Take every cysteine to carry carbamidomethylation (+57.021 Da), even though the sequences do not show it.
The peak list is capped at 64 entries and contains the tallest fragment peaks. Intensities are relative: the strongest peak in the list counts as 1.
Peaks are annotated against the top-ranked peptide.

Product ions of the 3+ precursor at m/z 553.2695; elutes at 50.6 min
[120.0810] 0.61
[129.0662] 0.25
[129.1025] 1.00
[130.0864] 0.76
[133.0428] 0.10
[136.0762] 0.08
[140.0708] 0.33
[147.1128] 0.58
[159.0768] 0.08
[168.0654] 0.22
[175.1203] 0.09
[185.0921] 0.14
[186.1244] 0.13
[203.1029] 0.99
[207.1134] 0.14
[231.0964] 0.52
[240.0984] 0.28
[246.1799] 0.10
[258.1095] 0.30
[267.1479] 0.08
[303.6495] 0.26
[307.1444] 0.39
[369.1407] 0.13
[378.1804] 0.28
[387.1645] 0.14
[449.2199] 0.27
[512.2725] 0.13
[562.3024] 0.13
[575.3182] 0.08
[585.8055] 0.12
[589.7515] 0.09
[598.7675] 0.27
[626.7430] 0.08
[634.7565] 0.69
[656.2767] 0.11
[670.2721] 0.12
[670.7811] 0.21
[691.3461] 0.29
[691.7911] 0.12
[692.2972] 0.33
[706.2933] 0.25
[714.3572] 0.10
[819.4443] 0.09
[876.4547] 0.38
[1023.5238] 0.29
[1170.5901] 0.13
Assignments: 120.0810 -> imm(F), 129.1025 -> y1-H2O, 130.0864 -> y1-NH3, 133.0428 -> imm(C(cam)), 147.1128 -> y1, 186.1244 -> internal GK, 203.1029 -> a2, 231.0964 -> b2, 240.0984 -> internal EQ-H2O, 258.1095 -> internal EQ, 307.1444 -> y2, 378.1804 -> y3, 449.2199 -> y4, 512.2725 -> y9 2+, 562.3024 -> y5, 585.8055 -> y10 2+, 691.3461 -> y6, 714.3572 -> y12 2+, 819.4443 -> y7, 876.4547 -> y8, 1023.5238 -> y9, 1170.5901 -> y10
Peptide candidates:
1) TEEQFFGKELAACK [very strong]
Modified residues: only the fixed ones | Elemental formula: C73H112N18O24S | Monoisotopic mass: 1656.7818 Da | Explained intensity: 64% | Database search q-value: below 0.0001 | Measured neutral mass: 1656.787 Da | Residues whose order the peaks leave open: T1-E2, E3-Q4

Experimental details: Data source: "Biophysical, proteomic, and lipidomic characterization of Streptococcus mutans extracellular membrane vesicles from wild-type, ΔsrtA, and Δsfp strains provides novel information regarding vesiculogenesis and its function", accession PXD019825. organism=Streptococcus mutans serotype C. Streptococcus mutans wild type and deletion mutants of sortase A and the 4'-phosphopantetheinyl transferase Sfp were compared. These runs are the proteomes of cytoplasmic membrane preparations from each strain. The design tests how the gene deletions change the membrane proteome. The sample: material: cytoplasmic membrane; medium: Terleckyj defined medium; genotype: srtA deletion. Protease for the digest: trypsin. The measurements were made on Q Exactive HF.